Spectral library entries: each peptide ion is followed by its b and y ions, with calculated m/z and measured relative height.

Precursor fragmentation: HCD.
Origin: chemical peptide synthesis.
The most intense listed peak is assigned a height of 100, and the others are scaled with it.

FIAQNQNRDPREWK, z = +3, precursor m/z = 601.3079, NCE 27
147.113	1	y1
261.160	12	b2
333.192	5	y2
358.198	42	y5 2+
592.794	3	b10 2+
671.834	5	y10 2+
715.389	19	y5
735.366	9	b12 2+
735.863	15	y11 2+
771.382	100	y12 2+
827.924	9	y13 2+
828.406	12	b13 2+
1087.528	16	b9

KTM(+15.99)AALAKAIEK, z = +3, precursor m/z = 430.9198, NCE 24
147.113	26	y1
224.615	2	b4 2+
260.133	5	b5 2+
276.155	6	y2
294.689	12	y5 2+
316.675	2	b6 2+
330.208	12	y6 2+
352.194	2	b7 2+
377.185	3	b3
386.750	6	y7 2+
389.239	6	y3
416.241	6	b8 2+
422.269	2	y8 2+
448.222	11	b4
451.760	10	b9 2+
457.787	6	y9 2+
460.277	37	y4
508.302	10	b10 2+
519.260	28	b5
531.305	18	y10 2+
572.823	33	b11 2+
581.829	100	y11 2+
588.372	21	y5
632.344	21	b6
659.409	27	y6
703.381	24	b7
772.493	12	y7
843.530	3	y8
914.567	6	y9

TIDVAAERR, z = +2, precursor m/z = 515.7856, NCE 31
175.119	95	y1
215.139	17	b2
330.166	28	b3
331.220	36	y2
351.206	100	y6 2+
408.720	18	y7 2+
465.262	16	y8 2+
602.337	20	y5
816.432	29	y7
856.452	27	b8

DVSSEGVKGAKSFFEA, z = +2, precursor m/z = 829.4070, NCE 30
215.103	100	b2
219.098	17	y2
302.135	44	b3
366.166	33	y3
389.167	9	b4
518.209	7	b5
570.806	8	y11 2+
573.293	10	b12 2+
575.231	28	b6
635.327	9	y12 2+
646.828	12	b13 2+
674.299	27	b7
678.843	23	y13 2+
720.362	10	b14 2+
722.359	60	y14 2+
728.361	22	y6
771.894	24	y15 2+
784.883	43	b15 2+
799.398	11	y7
856.420	50	y8
930.453	30	b10
984.515	49	y9
1058.548	26	b11
1083.583	11	y10
1140.605	34	y11
1145.580	10	b12
1269.647	7	y12
1292.648	21	b13
1356.679	10	y13
1439.717	11	b14
1443.711	14	y14

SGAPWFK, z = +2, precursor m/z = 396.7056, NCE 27
145.061	77	b2
147.113	9	y1
216.098	22	b3
289.160	41	y4 2+
294.181	30	y2
324.679	7	y5 2+
480.261	15	y3
577.313	100	y4
648.350	20	y5
705.372	29	y6

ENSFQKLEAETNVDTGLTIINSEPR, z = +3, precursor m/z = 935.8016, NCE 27
175.119	15	y1
244.093	4	b2
272.172	38	y2
331.125	8	b3
401.214	8	y3
488.246	19	y4
588.780	8	b10 2+
602.289	54	y5
696.326	15	b12 2+
715.373	96	y6
745.860	27	b13 2+
828.457	58	y7
847.431	12	b7
853.897	12	b15 2+
882.408	4	b16 2+
929.505	100	y8
938.950	12	b17 2+
976.473	19	b8
1042.589	27	y9
1047.510	12	b9
1099.611	54	y10
1176.553	19	b10
1200.658	35	y11
1277.601	8	b11
1315.685	69	y12
1391.644	8	b12
1490.712	12	b13
1528.797	4	y14

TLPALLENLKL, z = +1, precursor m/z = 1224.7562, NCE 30
260.197	21	y2
383.229	34	b4
487.324	43	y4
496.313	37	b5
609.397	26	b6
616.366	42	y5
729.451	30	y6
738.440	15	b7
842.535	15	y7
852.483	32	b8
965.567	36	b9
1010.624	100	y9

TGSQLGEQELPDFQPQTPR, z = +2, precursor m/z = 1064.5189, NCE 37
159.076	20	b2
175.119	8	y1
246.108	8	b3
272.172	29	y2
373.219	9	y3
374.167	17	b4
487.251	11	b5
501.278	2	y4
544.273	3	b6
598.331	83	y5
673.315	4	b7
726.389	12	y6
801.374	2	b8
873.458	68	y7
930.416	3	b9
988.485	7	y8
1043.500	2	b10
1085.537	100	y9
1198.621	24	y10
1327.664	14	y11
1455.723	10	y12
1584.765	4	y13
1641.787	17	y14
1754.871	4	y15